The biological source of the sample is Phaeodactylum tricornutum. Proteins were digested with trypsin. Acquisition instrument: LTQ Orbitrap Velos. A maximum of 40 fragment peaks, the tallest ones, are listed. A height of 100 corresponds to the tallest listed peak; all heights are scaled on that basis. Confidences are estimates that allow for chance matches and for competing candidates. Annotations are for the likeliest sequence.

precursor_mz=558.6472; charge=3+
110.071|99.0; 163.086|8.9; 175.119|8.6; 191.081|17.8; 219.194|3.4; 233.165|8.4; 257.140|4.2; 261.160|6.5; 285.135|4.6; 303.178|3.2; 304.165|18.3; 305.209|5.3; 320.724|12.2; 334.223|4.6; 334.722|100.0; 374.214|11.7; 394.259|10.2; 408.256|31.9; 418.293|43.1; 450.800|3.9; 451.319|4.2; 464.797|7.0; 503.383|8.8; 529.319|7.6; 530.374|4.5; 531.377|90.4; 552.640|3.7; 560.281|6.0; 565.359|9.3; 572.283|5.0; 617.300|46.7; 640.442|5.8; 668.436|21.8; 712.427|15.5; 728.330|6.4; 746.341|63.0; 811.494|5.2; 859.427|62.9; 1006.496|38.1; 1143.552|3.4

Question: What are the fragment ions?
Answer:
imm(H): 110.07
y1: 175.12
int(FL-CO): 233.17
int(HF-CO): 257.14
int(FL): 261.16
int(HF): 285.14
y3: 303.18
b3 2+: 334.72
y4: 374.21
b4 2+: 408.26
b1: 418.29
b5 2+: 464.80
a2: 503.38
b6 2+: 529.32
b2: 531.38
prec-H2O 3+: 552.64
y6: 560.28
y11 2+: 572.28
y7: 617.30
a3: 640.44
b3: 668.44
y8-H2O: 728.33
y8: 746.34
y9: 859.43
y10: 1006.50
y11: 1143.55

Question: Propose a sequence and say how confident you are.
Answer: (itraq8)-LLHFLEGGEAGAR
Estimated confidence: 99%
Close rivals: nothing close

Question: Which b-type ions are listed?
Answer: b1, b2, b3, b4, b5 and b6.

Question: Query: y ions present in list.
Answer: y1, y3, y4, y6, y7, y8, y9, y10 and y11.

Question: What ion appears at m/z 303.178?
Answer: m/z 303.178, ion y3, the last 3 residues (GAR), charge 1+.

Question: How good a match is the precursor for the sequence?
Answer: Calculated m/z 558.6474 implies an error of -0.4 ppm.